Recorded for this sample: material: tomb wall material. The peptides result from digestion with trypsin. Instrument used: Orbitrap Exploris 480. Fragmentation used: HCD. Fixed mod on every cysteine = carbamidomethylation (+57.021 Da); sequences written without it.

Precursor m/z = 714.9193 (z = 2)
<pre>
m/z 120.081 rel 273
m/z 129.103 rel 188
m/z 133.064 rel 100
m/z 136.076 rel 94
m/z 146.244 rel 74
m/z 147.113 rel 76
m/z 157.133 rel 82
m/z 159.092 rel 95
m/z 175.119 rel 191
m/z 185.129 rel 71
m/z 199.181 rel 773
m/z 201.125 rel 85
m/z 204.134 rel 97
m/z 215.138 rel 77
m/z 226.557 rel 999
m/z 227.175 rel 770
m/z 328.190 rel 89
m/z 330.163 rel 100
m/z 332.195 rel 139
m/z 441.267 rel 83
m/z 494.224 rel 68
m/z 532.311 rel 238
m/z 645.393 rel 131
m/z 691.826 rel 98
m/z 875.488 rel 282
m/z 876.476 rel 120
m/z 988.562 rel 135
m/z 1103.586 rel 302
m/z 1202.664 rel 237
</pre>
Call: LLVDLTELSLQGK (very strong, 99%)
Formula: C64H113N15O21
Calculated mass: 1427.8235 Da
Explained intensity: 61%
Cleavages seen: 9 of 12
Observed mass: 1427.824 Da
Assignments:
  199.18 a2
  227.18 b2
  1103.59 y10
  875.49 y8
  532.31 y5
  1202.66 y11
  129.10 y1-18
  332.20 y3
  988.56 y9
  645.39 y6
  330.16 internal DLT
  204.13 y2
  201.13 internal LS
  441.27 b4
  215.14 internal LT
  147.11 y1